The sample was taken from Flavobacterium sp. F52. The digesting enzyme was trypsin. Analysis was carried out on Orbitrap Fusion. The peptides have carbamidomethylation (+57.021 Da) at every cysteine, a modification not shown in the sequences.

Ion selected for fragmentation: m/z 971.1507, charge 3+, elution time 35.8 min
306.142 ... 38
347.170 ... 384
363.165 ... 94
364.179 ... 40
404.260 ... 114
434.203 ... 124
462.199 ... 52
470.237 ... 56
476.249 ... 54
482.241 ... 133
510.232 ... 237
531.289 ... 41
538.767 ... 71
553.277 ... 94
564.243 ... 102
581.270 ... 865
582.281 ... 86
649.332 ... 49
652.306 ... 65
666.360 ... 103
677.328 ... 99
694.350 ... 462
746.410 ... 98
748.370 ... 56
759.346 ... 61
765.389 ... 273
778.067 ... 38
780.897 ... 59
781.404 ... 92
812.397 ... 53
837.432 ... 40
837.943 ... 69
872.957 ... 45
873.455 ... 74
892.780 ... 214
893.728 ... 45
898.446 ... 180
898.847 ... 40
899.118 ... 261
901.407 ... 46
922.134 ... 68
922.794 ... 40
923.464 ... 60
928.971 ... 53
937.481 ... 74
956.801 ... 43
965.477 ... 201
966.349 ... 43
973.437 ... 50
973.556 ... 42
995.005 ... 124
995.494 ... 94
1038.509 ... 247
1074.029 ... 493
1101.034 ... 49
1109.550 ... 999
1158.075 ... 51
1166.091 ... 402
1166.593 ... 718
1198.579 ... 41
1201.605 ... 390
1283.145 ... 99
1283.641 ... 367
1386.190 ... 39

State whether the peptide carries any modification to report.
The answer is no.

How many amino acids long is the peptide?
27 amino acid residues.

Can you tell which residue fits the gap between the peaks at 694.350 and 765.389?
Spacing 71.039 -> alanine (A), residue mass 71.037.

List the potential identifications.
FAQYAIAASDEAIKDAGLTNDNIDKTR (prob. 99%)

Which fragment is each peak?
404.26 y3 | 746.41 y6 | 538.77 y9++ | 780.90 y14++ | 837.43 y15++ | 872.96 y16++ | 937.48 y17++ | 995.01 y18++ | 1074.03 y20++ | 1109.55 y21++ | 1166.09 y22++ | 1201.61 y23++ | 1283.15 y24++ | 898.45 y25+++ | 347.17 b3 | 510.23 b4 | 581.27 b5 | 694.35 b6 | 765.39 b7 | 923.46 b9 | 928.97 y17-NH3++ | 1101.03 y21-NH3++ | 564.24 b5-NH3 | 677.33 b6-NH3 | 748.37 b7-NH3 | 482.24 a4 | 553.28 a5 | 666.36 a6 | 965.48 parent-NH3+++ | 363.17 int AQY | 434.20 int AQYA | 476.25 int QYAI | 781.40 y14++ isotope | 873.46 y16++ isotope | 1166.59 y22++ isotope